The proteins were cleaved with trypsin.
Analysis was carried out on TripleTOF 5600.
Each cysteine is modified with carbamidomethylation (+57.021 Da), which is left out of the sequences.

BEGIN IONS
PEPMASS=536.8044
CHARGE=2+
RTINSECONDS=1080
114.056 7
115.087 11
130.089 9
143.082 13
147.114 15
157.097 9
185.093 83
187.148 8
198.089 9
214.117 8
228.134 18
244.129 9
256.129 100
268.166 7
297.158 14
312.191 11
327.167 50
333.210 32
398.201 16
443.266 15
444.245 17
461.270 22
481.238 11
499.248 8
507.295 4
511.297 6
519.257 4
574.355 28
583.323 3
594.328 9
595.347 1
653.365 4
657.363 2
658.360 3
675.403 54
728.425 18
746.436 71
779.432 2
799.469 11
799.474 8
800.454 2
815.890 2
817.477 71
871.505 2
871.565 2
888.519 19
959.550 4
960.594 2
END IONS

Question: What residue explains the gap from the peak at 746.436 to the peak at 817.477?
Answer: The interval measures 71.041 and matches alanine (A), residue mass 71.037.

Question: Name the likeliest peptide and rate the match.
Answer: (ac)-AAAAATIQSVK (99%)

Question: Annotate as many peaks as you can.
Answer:
| m/z | ion |
|---|---|
| 114.056 | b1+ |
| 115.087 | internal AA-CO |
| 130.089 | y1-NH3+ |
| 143.082 | internal AA |
| 147.114 | y1+ |
| 157.097 | a2+ |
| 185.093 | b2+ |
| 214.117 | internal AAA |
| 228.134 | a3+ |
| 244.129 | internal AAT |
| 256.129 | b3+ |
| 327.167 | b4+ |
| 333.210 | y3+ |
| 398.201 | b5+ |
| 443.266 | y4-H2O+ |
| 444.245 | y4-NH3+ |
| 461.270 | y4+ |
| 481.238 | b6-H2O+ |
| 499.248 | b6+ |
| 574.355 | y5+ |
| 594.328 | b7-H2O+ |
| 675.403 | y6+ |
| 728.425 | y7-H2O+ |
| 746.436 | y7+ |
| 799.469 | y8-H2O+ |
| 800.454 | y8-NH3+ |
| 817.477 | y8+ |
| 871.505 | y9-NH3+ |
| 888.519 | y9+ |
| 959.550 | y10+ |

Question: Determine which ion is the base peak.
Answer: The ion b3+ accounts for m/z 256.129: the first 3 residues (AAA), charge 1+.

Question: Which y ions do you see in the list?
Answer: y1, y3, y4, y5, y6, y7, y8, y9 and y10.

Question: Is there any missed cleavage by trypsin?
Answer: There are none.

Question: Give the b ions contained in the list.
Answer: b1, b2, b3, b4, b5 and b6.